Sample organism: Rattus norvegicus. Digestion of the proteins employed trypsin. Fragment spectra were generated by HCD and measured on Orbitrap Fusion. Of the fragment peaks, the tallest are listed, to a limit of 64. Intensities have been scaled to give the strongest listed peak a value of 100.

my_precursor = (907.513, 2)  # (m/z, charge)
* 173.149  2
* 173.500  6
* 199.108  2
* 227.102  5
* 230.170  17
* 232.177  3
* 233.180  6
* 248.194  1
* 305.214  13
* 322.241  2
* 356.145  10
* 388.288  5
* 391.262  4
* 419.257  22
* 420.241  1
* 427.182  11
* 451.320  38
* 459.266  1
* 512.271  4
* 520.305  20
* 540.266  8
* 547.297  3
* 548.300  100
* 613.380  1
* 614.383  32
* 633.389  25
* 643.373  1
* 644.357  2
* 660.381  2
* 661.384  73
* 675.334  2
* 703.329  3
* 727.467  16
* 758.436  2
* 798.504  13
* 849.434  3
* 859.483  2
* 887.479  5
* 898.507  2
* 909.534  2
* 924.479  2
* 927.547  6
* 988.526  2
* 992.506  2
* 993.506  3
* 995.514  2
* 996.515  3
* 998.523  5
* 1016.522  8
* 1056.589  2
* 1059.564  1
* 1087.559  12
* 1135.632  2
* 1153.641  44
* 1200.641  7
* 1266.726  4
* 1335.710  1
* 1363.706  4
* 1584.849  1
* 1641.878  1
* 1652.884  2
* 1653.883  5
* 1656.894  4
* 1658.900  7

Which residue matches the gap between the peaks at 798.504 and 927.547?
Between the peaks lies a gap of 129.043, matching glutamate (E), for which the residue mass is 129.043.

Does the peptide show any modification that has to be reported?
Yes. Modification(s): a TMTpro tag on the N-terminus and a TMTpro tag on K10.

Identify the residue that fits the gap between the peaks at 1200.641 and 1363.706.
The peaks are 163.065 apart, matching tyrosine (Y) with residue mass 163.063.

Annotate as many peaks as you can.
y1 +K(+304.21) 451.320; y2 +Y 614.383; y3 +L 727.467; y4 +A 798.504; y5 +E 927.547; y6 +E 1056.589; y7 +P 1153.641; y8 +I 1266.726; b1 +(+304.21)-N 419.257; b2 +E 548.300; b3 +I 661.384; b4 +P 758.436; b5 +E 887.479; b6 +E 1016.522; b7 +A 1087.559; b8 +L 1200.641; b9 +Y 1363.706; y5-H2O 909.534; y7-H2O 1135.632; b3-H2O 643.373; b3-NH3 644.357; a1 391.262; a2 520.305; a3 633.389; a5 859.483; a6 988.526; a7 1059.564; a9 1335.710; prec-H2O++ 898.507; int PE-CO 199.108; int PE 227.102; int PEE 356.145; int PEEA 427.182; int PEEAL 540.266; int PEEALY 703.329; tag ion 305.214

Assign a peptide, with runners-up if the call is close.
(+304.21)-NEIPEEALYK(+304.21)
P(correct): 99%
Alternatives: none found

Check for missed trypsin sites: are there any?
The peptide contains none.

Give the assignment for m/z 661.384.
mz=661.384; ion=b3; description=the first 3 residues (NEI), charge 1+